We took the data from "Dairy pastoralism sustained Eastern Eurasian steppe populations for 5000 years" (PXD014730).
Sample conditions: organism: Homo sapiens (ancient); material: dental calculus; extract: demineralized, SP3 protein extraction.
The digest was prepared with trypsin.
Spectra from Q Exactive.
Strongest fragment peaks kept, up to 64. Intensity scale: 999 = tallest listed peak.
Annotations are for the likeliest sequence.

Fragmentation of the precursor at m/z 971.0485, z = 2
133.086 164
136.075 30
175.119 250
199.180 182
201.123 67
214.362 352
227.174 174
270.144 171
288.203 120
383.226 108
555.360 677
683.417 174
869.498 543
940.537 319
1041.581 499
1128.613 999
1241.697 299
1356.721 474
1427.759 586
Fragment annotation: 175.119 [y1 +R]; 288.203 [y2 +L]; 555.360 [y5 +PAV]; 683.417 [y6 +Q]; 869.498 [y7 +W]; 940.537 [y8 +A]; 1041.581 [y9 +T]; 1128.613 [y10 +S]; 1241.697 [y11 +L]; 1356.721 [y12 +D]; 1427.759 [y13 +A]; 227.174 [b2 +LL]; 383.226 [b4-18]; 199.180 [a2]; 201.123 [int. LS]
Peptide call: LLSSLADLSTAWQPAVLR
ID confidence: near certain
Modified residues: none; Calculated monoisotopic mass: 1940.0731 Da; Error: +4.8 ppm; Precursor neutral mass: 1940.082 Da; Stretches of unproven order: S3-L5, P14-V16